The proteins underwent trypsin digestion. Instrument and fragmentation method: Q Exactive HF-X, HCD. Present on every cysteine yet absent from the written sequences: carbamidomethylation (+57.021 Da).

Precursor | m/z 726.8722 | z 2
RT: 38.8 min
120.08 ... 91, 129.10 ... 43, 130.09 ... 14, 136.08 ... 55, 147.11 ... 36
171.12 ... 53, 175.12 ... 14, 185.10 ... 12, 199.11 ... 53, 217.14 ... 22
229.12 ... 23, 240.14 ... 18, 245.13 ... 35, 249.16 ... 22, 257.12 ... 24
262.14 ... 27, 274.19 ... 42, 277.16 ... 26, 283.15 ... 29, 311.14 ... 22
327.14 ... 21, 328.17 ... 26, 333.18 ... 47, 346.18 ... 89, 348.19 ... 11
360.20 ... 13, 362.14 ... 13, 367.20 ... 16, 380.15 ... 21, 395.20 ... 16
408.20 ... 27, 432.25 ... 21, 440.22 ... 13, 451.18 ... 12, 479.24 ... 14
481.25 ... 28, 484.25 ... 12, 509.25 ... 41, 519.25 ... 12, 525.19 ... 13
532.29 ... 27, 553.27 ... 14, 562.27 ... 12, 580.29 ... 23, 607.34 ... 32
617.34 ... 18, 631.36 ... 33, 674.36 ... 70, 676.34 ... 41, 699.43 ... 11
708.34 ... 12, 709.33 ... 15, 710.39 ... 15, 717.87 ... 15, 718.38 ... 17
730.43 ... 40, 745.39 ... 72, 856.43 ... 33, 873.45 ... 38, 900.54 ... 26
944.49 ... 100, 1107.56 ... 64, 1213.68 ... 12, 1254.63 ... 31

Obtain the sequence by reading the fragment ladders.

The precursor, m/z 726.8722 with charge state 2+, has neutral mass 1451.730 Da.

Here is the y series, read from the C-terminus and starting from water plus a proton (19.018):
y1 147.11: +128.09 = K
y2 262.14: +115.03 = D
y3 333.18: +71.04 = A
y4 432.25: +99.07 = V
y6 617.34: +185.09 = possibly A + N, or G + Q
y7 674.36: +57.02 = G
y8 745.39: +71.03 = A
y9 873.45: +128.06 = Q
y10 944.49: +71.04 = A
y11 1107.56: +163.07 = Y
y12 1254.63: +147.07 = F
Whole peptide (MH+) minus the last y ion: 198.11 = possibly P + T

Reading the b ions from the N-terminus, with a proton (1.007) as the start:
b2 199.11: +198.10 = possibly P + T
b3 346.18: +147.07 = F
b4 509.25: +163.07 = Y
b5 580.29: +71.04 = A
b6 708.34: +128.05 = Q

What the steps support is (198.10 Da)FYAQAG(185.09 Da)VADK; they leave the rest open.

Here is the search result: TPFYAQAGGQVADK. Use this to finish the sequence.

Gap 198.10 -> TP (198.100)
Gap 185.09 -> GQ (185.080)
Calculated mass 1451.704 Da; observed 1451.730 Da.

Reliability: 99%
Peak annotations: F immonium = 120.08; y1-H2O = 129.10; y1-NH3 = 130.09; Y immonium = 136.08; y1 = 147.11; a2 = 171.12; b2 = 199.11; internal PF-CO = 217.14; internal PF = 245.13; y2 = 262.14; internal FY-CO = 283.15; internal FY = 311.14; b3-H2O = 328.17; y3 = 333.18; b3 = 346.18; internal PFY = 408.20; y4 = 432.25; internal PFYA = 479.24; a4 = 481.25; b4 = 509.25; b5-H2O = 562.27; b5 = 580.29; y6 = 617.34; y7 = 674.36; y13^2 = 676.34; b6 = 708.34; y8 = 745.39; y9-NH3 = 856.43; y9 = 873.45; y10 = 944.49; y11 = 1107.56; y12 = 1254.63